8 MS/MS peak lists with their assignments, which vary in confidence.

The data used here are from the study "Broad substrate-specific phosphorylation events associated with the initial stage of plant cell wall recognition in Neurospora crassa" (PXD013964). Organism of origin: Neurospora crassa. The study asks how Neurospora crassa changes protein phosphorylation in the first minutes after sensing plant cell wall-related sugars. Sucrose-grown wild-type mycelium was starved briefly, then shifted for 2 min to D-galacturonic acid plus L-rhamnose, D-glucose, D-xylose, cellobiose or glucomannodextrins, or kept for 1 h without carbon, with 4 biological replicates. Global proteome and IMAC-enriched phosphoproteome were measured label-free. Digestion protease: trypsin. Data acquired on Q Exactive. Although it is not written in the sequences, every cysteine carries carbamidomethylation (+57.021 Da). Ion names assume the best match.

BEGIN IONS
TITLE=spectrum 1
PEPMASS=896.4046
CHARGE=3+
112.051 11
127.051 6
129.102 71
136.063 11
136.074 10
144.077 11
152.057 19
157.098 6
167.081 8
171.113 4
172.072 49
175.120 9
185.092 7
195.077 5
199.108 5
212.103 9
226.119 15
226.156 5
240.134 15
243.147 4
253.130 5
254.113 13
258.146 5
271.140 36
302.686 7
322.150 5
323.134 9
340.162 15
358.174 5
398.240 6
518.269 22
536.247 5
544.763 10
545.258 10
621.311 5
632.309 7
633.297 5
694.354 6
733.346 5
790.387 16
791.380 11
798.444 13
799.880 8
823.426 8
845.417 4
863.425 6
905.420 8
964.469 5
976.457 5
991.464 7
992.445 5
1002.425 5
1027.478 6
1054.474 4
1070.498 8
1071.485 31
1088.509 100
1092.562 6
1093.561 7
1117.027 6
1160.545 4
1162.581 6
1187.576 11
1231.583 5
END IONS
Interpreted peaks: 175.12 [y1]; 518.27 [y5]; 632.31 [y6]; 733.35 [y7]; 790.39 [y8]; 991.46 [y10]; 1088.51 [y11]; 544.76 [y11(2+)]; 1187.58 [y12]; 172.07 [b2]; 271.14 [b3]; 358.17 [b4]; 1070.50 [y11-H2O]; 1071.49 [y11-NH3]; 536.25 [y11-NH3(2+)]; 253.13 [b3-H2O]; 254.11 [b3-NH3]; 340.16 [b4-H2O]; 799.88 [b16-H3PO4(2+)]; 144.08 [a2]; 243.15 [a3]; 129.10 [internal GV-CO]; 157.10 [internal GV]; 167.08 [internal SP-H2O]; 171.11 [internal PT-CO]; 185.09 [internal SP]; 199.11 [internal PT]; 240.13 [internal EK-H2O]; 258.15 [internal EK]; 136.07 [imm Y]
Peptide call: NGVSPTTGANYT[Phospho]EKVPSNGTNGAQSR, 0.25 or NGVSPTT[Phospho]GANYTEKVPSNGTNGAQSR, 0.20 or NGVSPT[Phospho]TGANYTEKVPSNGTNGAQSR, 0.20 or NGVSPTTGANY[Phospho]TEKVPSNGTNGAQSR, 0.15
From protein: DUF221 domain-containing protein (NCU06986, V5INW6)
Location: 742-767

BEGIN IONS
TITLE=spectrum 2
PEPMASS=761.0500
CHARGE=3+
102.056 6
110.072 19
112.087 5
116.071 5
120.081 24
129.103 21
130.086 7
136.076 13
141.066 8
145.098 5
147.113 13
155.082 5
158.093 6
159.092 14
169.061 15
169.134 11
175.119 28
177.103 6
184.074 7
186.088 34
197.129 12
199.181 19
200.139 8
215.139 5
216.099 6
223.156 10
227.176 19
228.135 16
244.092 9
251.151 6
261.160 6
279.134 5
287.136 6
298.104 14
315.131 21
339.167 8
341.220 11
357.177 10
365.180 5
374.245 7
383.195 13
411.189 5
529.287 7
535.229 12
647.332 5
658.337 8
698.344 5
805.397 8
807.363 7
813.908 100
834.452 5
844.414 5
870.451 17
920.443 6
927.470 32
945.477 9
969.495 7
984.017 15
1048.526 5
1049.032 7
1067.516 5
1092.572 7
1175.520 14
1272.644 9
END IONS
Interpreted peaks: 175.12 [y1]; 535.23 [y4]; 1175.52 [y9]; 813.91 [y13(2+)]; 870.45 [y14(2+)]; 927.47 [y15(2+)]; 984.02 [y16(2+)]; 1048.53 [y17(2+)]; 186.09 [b2]; 315.13 [b3]; 805.40 [y13-NH3(2+)]; 169.06 [b2-NH3]; 298.10 [b3-NH3]; 411.19 [b4-NH3]; 158.09 [a2]; 287.14 [a3]; 169.13 [internal PV-CO]; 197.13 [internal PV]; 200.14 [internal LN-CO]; 216.10 [internal NE-CO]; 228.14 [internal LN]; 244.09 [internal NE]; 339.17 [internal NEL-H2O]; 341.22 [internal LNI]; 357.18 [internal NEL]; 102.06 [imm E]; 112.09 [imm R-NH3]; 159.09 [imm W]; 1049.03 [y17(2+)+i]
Peptide call: ANELNIPVVRPEWVEACER, 0.90
Theoretical neutral mass: 2280.1321 Da
Mass error: -1.7 ppm
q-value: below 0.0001
From protein: Chitin biosynthesis protein CHS5 (NCU07435, Q7SF18)
Location: 221-239

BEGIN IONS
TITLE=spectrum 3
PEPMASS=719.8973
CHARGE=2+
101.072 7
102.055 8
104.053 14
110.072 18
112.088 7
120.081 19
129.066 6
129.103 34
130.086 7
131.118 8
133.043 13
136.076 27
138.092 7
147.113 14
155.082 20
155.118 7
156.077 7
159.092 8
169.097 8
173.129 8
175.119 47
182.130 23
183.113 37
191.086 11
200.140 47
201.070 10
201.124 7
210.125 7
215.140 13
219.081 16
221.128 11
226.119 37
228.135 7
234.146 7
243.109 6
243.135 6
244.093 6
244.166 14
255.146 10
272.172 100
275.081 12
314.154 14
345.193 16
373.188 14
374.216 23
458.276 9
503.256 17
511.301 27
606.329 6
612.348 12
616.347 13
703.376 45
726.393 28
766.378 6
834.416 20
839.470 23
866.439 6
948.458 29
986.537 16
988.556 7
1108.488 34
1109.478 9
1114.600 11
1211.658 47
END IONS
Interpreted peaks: 175.12 [y1]; 272.17 [y2]; 511.30 [y5]; 612.35 [y6]; 726.39 [y7]; 839.47 [y8]; 986.54 [y9]; 1114.60 [y11]; 1211.66 [y12]; 606.33 [y12(2+)]; 228.14 [b2]; 255.15 [y2-NH3]; 210.13 [b2-H2O]; 101.07 [a1]; 200.14 [a2]; 226.12 [internal PGA]; 373.19 [internal PGAF]; 112.09 [imm R-NH3]; 120.08 [imm F]
Peptide call: QVPGAFLNTPAAPR, 0.99
Theoretical neutral mass: 1437.7728 Da
Mass error: +5.0 ppm
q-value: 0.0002
From protein: Non-repetitive nucleoporin (NCU04463, Q7RYE4)
Location: 9-22

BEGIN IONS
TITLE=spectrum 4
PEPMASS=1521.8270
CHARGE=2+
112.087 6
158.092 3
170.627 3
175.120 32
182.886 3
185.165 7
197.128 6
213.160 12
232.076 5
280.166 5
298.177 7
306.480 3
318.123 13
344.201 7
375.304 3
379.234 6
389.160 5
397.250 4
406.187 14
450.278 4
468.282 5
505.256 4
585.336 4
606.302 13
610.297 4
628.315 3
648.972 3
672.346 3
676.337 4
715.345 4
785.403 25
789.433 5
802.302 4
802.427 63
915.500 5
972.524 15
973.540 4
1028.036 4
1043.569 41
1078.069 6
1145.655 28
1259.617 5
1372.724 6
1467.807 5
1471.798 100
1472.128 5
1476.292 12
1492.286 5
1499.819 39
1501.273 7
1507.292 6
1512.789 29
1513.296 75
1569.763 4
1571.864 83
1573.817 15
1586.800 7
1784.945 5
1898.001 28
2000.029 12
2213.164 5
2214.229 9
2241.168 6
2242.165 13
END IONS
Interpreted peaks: 175.12 [y1]; 406.19 [y3]; 505.26 [y4]; 606.30 [y5]; 802.43 [y7]; 915.50 [y8]; 972.52 [y9]; 1043.57 [y10]; 1372.72 [y13]; 1471.80 [y14]; 1586.80 [y15]; 1898.00 [y18]; 1078.07 [y20(2+)]; 213.16 [b2]; 344.20 [b3]; 585.34 [b6]; 789.43 [b8]; 1145.66 [b11]; 1571.86 [b15]; 158.09 [y1-NH3]; 318.12 [y2-NH3]; 389.16 [y3-NH3]; 785.40 [y7-NH3]; 185.17 [a2]; 1513.30 [prec-NH3(2+)]; 197.13 [internal PV]; 232.08 [internal AC]; 280.17 [internal PVT-H2O]; 298.18 [internal PVT]; 468.28 [internal PVTVA]; 628.32 [internal PVTVAC]; 112.09 [imm R-NH3]
Peptide call: VLMLGAGFVTRPTLDVLSEAGIPVTVACR, 0.99
Theoretical neutral mass: 3041.6406 Da
Mass error: -0.4 ppm
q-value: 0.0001
From protein: Saccharopine dehydrogenase [NADP(+), L-glutamate-forming] (NCU03748, F5HDY3)
Location: 7-35

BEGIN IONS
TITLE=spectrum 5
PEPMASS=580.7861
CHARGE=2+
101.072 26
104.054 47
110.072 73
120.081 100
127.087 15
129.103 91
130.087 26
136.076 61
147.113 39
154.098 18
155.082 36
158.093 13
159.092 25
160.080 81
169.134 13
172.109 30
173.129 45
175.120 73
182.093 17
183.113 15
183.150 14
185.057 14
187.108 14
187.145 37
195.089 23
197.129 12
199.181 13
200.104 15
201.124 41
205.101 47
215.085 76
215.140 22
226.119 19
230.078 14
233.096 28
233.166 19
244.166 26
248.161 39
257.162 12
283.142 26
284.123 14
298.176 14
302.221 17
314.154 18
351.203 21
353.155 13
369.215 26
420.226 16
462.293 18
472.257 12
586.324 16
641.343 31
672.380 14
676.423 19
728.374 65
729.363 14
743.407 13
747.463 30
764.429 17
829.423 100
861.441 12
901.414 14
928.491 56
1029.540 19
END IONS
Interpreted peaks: 175.12 [y1]; 641.34 [y5]; 728.37 [y6]; 829.42 [y7]; 928.49 [y8]; 1029.54 [y9]; 233.10 [b2]; 158.09 [y1-NH3]; 257.16 [y2-NH3]; 420.23 [y3-NH3]; 215.09 [b2-H2O]; 314.15 [b3-H2O]; 205.10 [a2]; 104.05 [imm M]; 120.08 [imm F]; 136.08 [imm Y]
Peptide call: MTVTSGFYVR, 0.90
Theoretical neutral mass: 1159.5696 Da
Mass error: -10.3 ppm
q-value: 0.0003
From protein: tRNA pseudouridine(55) synthase (NCU04153, Q1K7K6)
Location: 350-359

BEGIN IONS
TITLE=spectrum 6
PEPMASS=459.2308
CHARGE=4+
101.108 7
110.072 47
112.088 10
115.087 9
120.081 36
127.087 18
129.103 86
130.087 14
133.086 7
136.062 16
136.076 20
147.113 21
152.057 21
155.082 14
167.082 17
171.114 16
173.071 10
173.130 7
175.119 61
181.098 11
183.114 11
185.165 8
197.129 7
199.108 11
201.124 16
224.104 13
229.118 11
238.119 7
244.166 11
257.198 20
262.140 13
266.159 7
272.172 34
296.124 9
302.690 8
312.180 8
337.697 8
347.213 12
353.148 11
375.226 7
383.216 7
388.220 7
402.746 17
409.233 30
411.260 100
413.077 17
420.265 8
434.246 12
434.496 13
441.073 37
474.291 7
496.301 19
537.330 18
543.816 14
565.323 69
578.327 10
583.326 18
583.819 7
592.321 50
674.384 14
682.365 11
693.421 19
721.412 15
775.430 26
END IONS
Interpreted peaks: 175.12 [y1]; 272.17 [y2]; 409.23 [y3]; 537.33 [y4]; 674.38 [y5]; 337.70 [y5(2+)]; 775.43 [y6]; 388.22 [y6(2+)]; 543.82 [y9(2+)]; 229.12 [b2]; 578.33 [y10-H3PO4(2+)]; 201.12 [a2]; 101.11 [imm K]; 110.07 [imm H]; 112.09 [imm R-NH3]
Peptide call: IDGPTPS[Phospho]PTITHKHPR, 0.80 or IDGPT[Phospho]PSPTITHKHPR, 0.15
From protein: WHIM1 domain-containing protein (NCU00412, Q7RYP9)
Location: 547-562

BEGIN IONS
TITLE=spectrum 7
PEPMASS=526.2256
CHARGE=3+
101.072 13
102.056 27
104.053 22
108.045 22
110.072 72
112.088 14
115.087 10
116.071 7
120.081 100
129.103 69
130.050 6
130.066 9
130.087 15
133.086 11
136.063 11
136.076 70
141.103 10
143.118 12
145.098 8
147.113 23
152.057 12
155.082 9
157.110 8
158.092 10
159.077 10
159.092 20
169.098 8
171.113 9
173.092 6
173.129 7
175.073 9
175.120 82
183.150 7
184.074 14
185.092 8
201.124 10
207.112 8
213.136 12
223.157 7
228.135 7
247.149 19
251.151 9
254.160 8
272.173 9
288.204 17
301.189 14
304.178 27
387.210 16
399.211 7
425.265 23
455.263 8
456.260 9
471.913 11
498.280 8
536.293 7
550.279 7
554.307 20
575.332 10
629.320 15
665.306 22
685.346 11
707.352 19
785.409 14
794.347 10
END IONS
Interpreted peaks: 175.12 [y1]; 288.20 [y2]; 425.27 [y3]; 213.14 [y3(2+)]; 554.31 [y4]; 685.35 [y5]; 304.18 [b2]; 157.11 [y1-H2O]; 158.09 [y1-NH3]; 536.29 [y4-H2O]; 550.28 [b4-H3PO4]; 665.31 [b5-H3PO4]; 794.35 [b6-H3PO4]; 223.16 [internal HI-CO]; 251.15 [internal HI]; 102.06 [imm E]; 104.05 [imm M]; 110.07 [imm H]; 112.09 [imm R-NH3]; 120.08 [imm F]; 136.08 [imm Y]
Peptide call: RFT[Phospho]YDEMEHIR, 0.99
Theoretical neutral mass: 1575.6541 Da
Mass error: +0.5 ppm
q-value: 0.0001
From protein: Palmitoyltransferase pfa3 (ptr-3, Q7S7C5)
Location: 338-348

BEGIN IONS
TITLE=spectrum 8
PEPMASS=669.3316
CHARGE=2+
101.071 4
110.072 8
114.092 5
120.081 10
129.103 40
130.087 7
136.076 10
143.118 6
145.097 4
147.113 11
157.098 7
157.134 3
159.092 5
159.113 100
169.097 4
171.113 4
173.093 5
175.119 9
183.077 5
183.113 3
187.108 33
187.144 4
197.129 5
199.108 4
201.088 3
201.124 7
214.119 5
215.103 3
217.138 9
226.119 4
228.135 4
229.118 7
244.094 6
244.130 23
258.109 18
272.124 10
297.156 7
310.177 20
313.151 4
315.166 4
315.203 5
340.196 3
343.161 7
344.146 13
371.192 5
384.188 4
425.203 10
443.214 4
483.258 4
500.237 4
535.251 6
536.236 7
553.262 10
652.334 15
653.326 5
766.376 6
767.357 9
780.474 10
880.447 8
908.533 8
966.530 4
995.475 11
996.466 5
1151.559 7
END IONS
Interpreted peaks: 147.11 [y1]; 310.18 [y2]; 425.20 [y3]; 553.26 [y4]; 652.33 [y5]; 767.36 [y6]; 384.19 [y6(2+)]; 880.45 [y7]; 995.48 [y8]; 1151.56 [y10]; 187.11 [b2]; 244.13 [b3]; 129.10 [y1-H2O]; 130.09 [y1-NH3]; 535.25 [y4-H2O]; 536.24 [y4-NH3]; 169.10 [b2-H2O]; 226.12 [b3-H2O]; 159.11 [a2]; 157.10 [internal VG]; 201.12 [internal DL-CO]; 215.10 [internal VD]; 228.14 [internal VQ]; 229.12 [internal DL]; 244.09 [internal QD]; 272.12 [internal GVD]; 343.16 [internal DVQ]; 344.15 [internal DLD]; 371.19 [internal VGVD]; 443.21 [internal VDLD]; 101.07 [imm Q]; 136.08 [imm Y]
Peptide call: SVGVDLDVQDYK, 0.99
Theoretical neutral mass: 1336.6511 Da
Mass error: -1.8 ppm
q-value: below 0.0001
From protein: 2-isopropylmalate synthase (leu-4, Q7SFM2)
Location: 516-527